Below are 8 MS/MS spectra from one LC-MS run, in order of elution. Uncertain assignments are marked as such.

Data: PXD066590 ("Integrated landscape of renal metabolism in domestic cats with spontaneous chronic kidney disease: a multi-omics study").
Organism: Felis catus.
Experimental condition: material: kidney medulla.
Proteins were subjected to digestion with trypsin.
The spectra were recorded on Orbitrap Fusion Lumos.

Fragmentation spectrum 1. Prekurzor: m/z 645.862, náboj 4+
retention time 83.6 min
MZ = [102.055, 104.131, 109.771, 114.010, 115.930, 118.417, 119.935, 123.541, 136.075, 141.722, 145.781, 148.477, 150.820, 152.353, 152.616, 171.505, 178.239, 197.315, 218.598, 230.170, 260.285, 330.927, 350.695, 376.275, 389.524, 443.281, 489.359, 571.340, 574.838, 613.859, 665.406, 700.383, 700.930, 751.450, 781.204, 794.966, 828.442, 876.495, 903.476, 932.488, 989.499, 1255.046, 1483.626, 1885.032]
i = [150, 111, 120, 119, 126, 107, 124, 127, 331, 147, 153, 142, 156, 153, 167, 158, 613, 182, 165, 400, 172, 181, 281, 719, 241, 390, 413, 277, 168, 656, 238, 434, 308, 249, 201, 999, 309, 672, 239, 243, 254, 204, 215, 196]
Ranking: {"(tmt)-AAAQEQYSTAVARGESAGLIK(tmt) picked at isotope +1": "99%"}
PTMs: a TMT 6/10/11-plex tag on the N-terminus and a TMT 6/10/11-plex tag on K21 | Explained intensity: 51% | Species: Felis catus
Fragment ions: 376.28 y1, 489.36 y2, 665.41 y11^2, 700.93 y12^2, 751.45 y13^2, 794.97 y14^2, 876.50 y15^2, 443.28 b3, 571.34 b4, 700.38 b5, 828.44 b6, 989.50 b18^2, 102.06 immonium E, 136.08 immonium Y, 230.17 tag ion

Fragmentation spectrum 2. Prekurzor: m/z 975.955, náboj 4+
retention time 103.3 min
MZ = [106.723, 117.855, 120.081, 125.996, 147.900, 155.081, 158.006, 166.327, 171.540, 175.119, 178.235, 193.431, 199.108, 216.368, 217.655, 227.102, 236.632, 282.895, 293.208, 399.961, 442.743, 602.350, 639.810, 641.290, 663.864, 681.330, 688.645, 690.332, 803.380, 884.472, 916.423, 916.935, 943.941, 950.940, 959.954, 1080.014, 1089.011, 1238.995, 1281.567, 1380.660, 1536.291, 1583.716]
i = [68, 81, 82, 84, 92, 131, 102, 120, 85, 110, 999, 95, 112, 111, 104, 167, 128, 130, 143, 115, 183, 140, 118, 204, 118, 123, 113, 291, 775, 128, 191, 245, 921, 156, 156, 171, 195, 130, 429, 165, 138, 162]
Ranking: {"(tmt)-RPASGADSFC(cam)TPEPESLGSAAPGFPEQEEDELHR picked at isotope +1": "60%"}
Fragment ions: 175.12 y1, 1281.57 y10, 641.29 y10^2, 884.47 b7, 442.74 b7^2, 639.81 b10^2, 690.33 b11^2, 803.38 b13^2, 916.42 b15^2, 959.95 b16^2, 681.33 b11-H2O^2, 950.94 b16-H2O^2, 1080.01 b19-NH3^2, 120.08 immonium F

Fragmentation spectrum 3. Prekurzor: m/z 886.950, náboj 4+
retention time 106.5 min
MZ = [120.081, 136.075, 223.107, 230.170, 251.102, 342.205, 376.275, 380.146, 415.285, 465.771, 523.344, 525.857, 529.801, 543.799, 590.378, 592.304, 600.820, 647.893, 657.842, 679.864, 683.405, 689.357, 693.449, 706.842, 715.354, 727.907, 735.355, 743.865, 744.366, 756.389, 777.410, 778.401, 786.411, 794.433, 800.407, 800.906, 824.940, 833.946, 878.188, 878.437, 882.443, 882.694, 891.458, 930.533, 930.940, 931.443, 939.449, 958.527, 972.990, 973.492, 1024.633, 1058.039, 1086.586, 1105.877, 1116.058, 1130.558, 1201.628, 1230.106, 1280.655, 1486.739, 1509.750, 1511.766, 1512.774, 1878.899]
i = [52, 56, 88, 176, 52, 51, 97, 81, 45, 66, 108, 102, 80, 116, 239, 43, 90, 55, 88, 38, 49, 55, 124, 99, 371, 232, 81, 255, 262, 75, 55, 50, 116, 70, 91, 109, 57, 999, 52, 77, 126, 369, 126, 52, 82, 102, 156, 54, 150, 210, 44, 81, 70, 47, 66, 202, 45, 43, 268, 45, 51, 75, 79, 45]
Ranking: {"(tmt)-ARPEGAFQNNDGLYDPDC(cam)DEK(tmt)GLFK(tmt) picked at isotope +1": "99%"}
PTMs: a TMT 6/10/11-plex tag on the N-terminus, carbamidomethylation on C18, a TMT 6/10/11-plex tag on K21 and a TMT 6/10/11-plex tag on K25 | Explained intensity: 75% | Species: Felis catus
Fragment ions: 376.28 y1, 523.34 y2, 693.45 y4, 525.86 y5^2, 590.38 y6^2, 647.89 y7^2, 727.91 y8^2, 833.95 y10^2, 891.46 y11^2, 972.99 y12^2, 1058.04 y14^2, 683.41 b4, 342.21 b4^2, 958.53 b7, 1086.59 b8, 543.80 b8^2, 600.82 b9^2, 657.84 b10^2, 715.35 b11^2, 743.87 b12^2, 800.41 b13^2, 939.45 b15^2, 824.94 y10-H2O^2, 794.43 b6-NH3, 592.30 b9-NH3^2, 706.84 b11-NH3^2, 735.36 b12-NH3^2, 930.94 b15-NH3^2, 930.53 a7, 882.44 prec-NH3^4, 415.29 int K(tmt)G, 120.08 immonium F, 136.08 immonium Y, 230.17 tag ion, 744.37 b12^2 iso1, 800.91 b13^2 iso1, 882.69 prec-NH3^4 iso1, 931.44 b15-NH3^2 iso1, 973.49 y12^2 iso1

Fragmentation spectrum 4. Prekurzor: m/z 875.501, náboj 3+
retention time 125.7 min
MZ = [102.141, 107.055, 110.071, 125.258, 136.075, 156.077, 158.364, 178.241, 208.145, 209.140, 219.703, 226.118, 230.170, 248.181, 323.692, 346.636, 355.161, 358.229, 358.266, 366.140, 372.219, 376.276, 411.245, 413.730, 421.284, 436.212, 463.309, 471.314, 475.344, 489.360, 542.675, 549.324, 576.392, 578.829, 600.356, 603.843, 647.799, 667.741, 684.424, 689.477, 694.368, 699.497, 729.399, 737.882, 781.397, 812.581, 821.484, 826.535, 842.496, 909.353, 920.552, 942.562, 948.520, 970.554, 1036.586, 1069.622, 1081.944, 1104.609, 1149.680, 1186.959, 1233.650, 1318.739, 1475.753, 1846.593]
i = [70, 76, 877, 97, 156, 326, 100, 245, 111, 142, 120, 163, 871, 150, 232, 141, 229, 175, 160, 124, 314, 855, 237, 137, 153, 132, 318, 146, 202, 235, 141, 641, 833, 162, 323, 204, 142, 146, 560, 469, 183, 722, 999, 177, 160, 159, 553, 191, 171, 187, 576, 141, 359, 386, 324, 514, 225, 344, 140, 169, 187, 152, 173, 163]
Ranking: {"(tmt)-GVYPPVQVHVTLGNEDLTVK(tmt) picked at isotope +1": "99%"}
PTMs: a TMT 6/10/11-plex tag on the N-terminus and a TMT 6/10/11-plex tag on K20 | Explained intensity: 38% | Species: Felis catus
Fragment ions: 376.28 y1, 475.34 y2, 576.39 y3, 689.48 y4, 1104.61 y8, 1318.74 y10, 549.32 b3, 842.50 b6, 970.55 b7, 1069.62 b8, 603.84 b9^2, 358.27 a2, 942.56 a7, 110.07 immonium H, 136.08 immonium Y, 230.17 tag ion

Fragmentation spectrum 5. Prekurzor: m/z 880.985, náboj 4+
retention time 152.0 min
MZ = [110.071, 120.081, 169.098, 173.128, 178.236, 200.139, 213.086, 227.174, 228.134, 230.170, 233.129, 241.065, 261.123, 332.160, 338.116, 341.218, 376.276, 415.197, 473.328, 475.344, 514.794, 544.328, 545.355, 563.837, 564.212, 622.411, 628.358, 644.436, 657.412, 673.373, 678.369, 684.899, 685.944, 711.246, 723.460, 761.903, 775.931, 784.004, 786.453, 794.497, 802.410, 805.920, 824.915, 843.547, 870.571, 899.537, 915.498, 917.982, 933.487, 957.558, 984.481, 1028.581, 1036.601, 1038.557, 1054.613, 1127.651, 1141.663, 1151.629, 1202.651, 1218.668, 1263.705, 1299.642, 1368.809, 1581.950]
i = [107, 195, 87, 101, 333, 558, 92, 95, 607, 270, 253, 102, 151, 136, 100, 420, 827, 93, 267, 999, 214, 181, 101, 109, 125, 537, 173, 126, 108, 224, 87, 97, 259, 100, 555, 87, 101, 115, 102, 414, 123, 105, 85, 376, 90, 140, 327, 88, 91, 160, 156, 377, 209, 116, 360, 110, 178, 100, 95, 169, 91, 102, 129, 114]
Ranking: {"NIILEEGK(tmt)EILVGDVGQTVDDPYATFVK(tmt)": "90%"}
PTMs: a TMT 6/10/11-plex tag on K8 and a TMT 6/10/11-plex tag on K28 | Explained intensity: 58% | Species: Felis catus
Fragment ions: 376.28 y1, 475.34 y2, 622.41 y3, 723.46 y4, 794.50 y5, 957.56 y6, 1054.61 y7, 228.13 b2, 341.22 b3, 563.84 b8^2, 628.36 b9^2, 684.90 b10^2, 1036.60 y7-H2O, 1151.63 y8-H2O, 200.14 a2, 213.09 int DP, 227.17 int II, 233.13 int PY-CO, 261.12 int PY, 332.16 int PYA, 544.33 int EGK(tmt), 657.41 int GK(tmt)EI, 673.37 int EEGK(tmt), 120.08 immonium F, 230.17 tag ion

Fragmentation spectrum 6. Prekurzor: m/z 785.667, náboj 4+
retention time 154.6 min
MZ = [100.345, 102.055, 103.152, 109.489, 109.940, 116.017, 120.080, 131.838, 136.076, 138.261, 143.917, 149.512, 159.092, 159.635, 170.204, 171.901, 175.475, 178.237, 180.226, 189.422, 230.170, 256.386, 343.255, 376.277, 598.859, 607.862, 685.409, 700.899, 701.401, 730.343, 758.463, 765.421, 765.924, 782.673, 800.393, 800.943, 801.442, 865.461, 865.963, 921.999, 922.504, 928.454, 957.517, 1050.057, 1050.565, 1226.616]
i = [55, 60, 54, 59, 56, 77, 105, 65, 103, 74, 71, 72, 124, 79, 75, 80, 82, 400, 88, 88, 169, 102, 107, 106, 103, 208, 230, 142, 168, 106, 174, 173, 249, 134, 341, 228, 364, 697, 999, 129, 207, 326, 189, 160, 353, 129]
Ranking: {"(tmt)-LLNN(deam)GDK(tmt)WEAEIAANIQADYLYR": "85%", "(tmt)-LLN(deam)NGDK(tmt)WEAEIAANIQADYLYR": "15%"}
These differ only in where the modification sits.
PTMs: a TMT 6/10/11-plex tag on the N-terminus, deamidation on N4 and a TMT 6/10/11-plex tag on K7 | Explained intensity: 73% | Species: Felis catus
Fragment ions for the first candidate: 800.39 y6, 928.45 y7, 1226.62 y10, 343.26 b1, 685.41 b4, 607.86 b7^2, 700.90 b8^2, 765.42 b9^2, 800.94 b10^2, 865.46 b11^2, 922.00 b12^2, 957.52 b13^2, 1050.06 b15^2, 598.86 b7-H2O^2, 102.06 immonium E, 136.08 immonium Y, 159.09 immonium W, 230.17 tag ion, 701.40 b8^2 iso1, 765.92 b9^2 iso1, 801.44 b10^2 iso1, 865.96 b11^2 iso1, 922.50 b12^2 iso1, 1050.57 b15^2 iso1

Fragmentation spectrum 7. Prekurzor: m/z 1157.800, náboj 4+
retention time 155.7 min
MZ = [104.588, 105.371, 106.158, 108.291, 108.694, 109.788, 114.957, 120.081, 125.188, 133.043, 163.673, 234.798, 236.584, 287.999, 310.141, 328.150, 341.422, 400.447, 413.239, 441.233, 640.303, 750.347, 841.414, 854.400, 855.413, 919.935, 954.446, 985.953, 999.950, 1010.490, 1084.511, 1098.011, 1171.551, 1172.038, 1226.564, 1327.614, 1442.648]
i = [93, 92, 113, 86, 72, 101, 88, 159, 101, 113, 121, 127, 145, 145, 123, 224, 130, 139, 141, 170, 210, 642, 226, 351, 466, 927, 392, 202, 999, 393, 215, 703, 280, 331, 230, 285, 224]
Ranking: {"(tmt)-DK(tmt)C(cam)PC(cam)C(cam)YGPLEC(cam)PVFPTELAFALDTSEGVTQDTFSR picked at isotope +2": "90%"}
PTMs: a TMT 6/10/11-plex tag on the N-terminus, a TMT 6/10/11-plex tag on K2, carbamidomethylation on C3, carbamidomethylation on C5, carbamidomethylation on C6 and carbamidomethylation on C12 | Explained intensity: 66% | Species: Felis catus
Fragment ions: 854.40 y7, 1010.49 y9, 1226.56 y11, 1327.61 y12, 640.30 b6^2, 750.35 b8^2, 855.41 b10^2, 919.94 b11^2, 999.95 b12^2, 1098.01 b14^2, 1171.55 b15^2, 310.14 int PTE-H2O, 328.15 int PTE, 441.23 int PTEL, 120.08 immonium F, 133.04 immonium C(cam)

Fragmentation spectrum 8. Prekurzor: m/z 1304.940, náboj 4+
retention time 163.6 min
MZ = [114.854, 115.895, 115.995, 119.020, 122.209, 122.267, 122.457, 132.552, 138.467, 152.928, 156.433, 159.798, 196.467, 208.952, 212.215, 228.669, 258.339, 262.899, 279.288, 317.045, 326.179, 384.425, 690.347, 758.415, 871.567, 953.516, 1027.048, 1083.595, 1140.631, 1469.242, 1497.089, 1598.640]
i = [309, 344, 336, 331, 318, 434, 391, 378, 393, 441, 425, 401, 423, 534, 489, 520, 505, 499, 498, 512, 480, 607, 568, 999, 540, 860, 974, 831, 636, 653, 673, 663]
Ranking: {"(tmt)-ILEDVK(tmt)EDDYLNFILFSGDVTTWK(tmt)DTLVQATPENIEEAR picked at isotope +2": "55%"}
Fragment ions: 758.42 b9^2, 953.52 b12^2, 1027.05 b13^2, 1083.60 b14^2